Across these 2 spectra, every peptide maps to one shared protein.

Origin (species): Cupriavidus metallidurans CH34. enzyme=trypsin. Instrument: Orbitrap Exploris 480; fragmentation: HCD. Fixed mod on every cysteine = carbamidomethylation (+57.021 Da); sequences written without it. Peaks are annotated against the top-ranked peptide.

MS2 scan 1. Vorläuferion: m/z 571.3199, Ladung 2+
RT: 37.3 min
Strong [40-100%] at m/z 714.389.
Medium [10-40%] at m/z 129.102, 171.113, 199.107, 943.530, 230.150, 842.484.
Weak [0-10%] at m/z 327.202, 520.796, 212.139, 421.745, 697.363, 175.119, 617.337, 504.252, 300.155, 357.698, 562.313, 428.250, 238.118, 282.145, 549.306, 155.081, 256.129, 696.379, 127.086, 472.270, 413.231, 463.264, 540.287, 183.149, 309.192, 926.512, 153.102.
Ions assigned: {"171.113": "a2", "175.119": "y1", "199.107": "b2", "212.139": "internal TK-18", "230.150": "internal TK", "282.145": "b3-18", "300.155": "b3", "309.192": "internal PTK-18", "327.202": "internal PTK", "357.698": "y6^2+", "413.231": "y7-17^2+", "421.745": "y7^2+", "428.250": "b4", "463.264": "y8-18^2+", "472.270": "y8^2+", "504.252": "y4", "520.796": "y9^2+", "562.313": "parent-18^2+", "617.337": "y5", "696.379": "y6-18", "697.363": "y6-17", "714.389": "y6", "842.484": "y7", "926.512": "y8-17", "943.530": "y8"}
ID: TPTKPLSNQR
Chance of being right: 99%
Competing matches: none close

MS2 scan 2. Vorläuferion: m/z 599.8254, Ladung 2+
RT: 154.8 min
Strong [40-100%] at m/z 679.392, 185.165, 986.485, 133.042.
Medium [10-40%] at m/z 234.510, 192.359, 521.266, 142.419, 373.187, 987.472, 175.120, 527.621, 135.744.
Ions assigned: {"133.042": "Imm-C(cam)", "175.120": "y1", "185.165": "a2", "373.187": "b3", "679.392": "y5", "986.485": "y7"}
ID: VLCFPFIFR
Chance of being right: 99%
Competing matches: none close

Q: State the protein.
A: Fused malic enzyme oxidoreductase phosphotransacetylase (maeB1, Q1LIV8).

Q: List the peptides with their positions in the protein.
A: TPTKPLSNQR (127-136), VLCFPFIFR (423-431).

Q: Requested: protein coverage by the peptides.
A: Sequence coverage is 2% (19 of 861 residues).